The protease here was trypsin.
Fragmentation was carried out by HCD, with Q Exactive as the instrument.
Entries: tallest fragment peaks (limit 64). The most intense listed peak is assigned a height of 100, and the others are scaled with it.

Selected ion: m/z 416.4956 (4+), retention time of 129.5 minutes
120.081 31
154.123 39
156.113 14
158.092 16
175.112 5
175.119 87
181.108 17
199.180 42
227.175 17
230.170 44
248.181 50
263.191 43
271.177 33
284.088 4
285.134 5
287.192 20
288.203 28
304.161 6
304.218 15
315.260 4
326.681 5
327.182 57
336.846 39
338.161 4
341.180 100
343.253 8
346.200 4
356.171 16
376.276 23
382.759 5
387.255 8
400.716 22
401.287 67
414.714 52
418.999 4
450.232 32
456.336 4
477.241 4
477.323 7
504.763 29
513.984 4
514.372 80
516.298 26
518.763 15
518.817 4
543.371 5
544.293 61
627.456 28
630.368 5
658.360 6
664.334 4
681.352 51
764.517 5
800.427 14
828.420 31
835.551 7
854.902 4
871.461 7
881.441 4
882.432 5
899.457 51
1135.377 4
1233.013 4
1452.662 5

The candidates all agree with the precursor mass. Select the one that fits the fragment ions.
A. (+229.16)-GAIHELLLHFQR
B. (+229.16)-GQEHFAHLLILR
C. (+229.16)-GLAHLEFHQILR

(+229.16)-GQEHFAHLLILR (B).

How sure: 99%
Explained peaks: 120.081 is Imm-F, 158.092 is y1-NH3, 175.119 is y1, 199.180 is internal LL-CO, 227.175 is internal LL, 230.170 is tag ion, 271.177 is y2-NH3, 285.134 is internal HF, 287.192 is b1, 288.203 is y2, 341.180 is b4^2, 356.171 is internal HFA, 382.759 is y6^2, 387.255 is a2, 401.287 is y3, 414.714 is b5^2, 450.232 is b6^2, 514.372 is y4, 516.298 is a3, 518.763 is b7^2, 544.293 is b3, 627.456 is y5, 681.352 is b4, 764.517 is y6, 800.427 is a5, 828.420 is b5, 835.551 is y7, 871.461 is a6, 881.441 is b6-H2O, 882.432 is b6-NH3, 899.457 is b6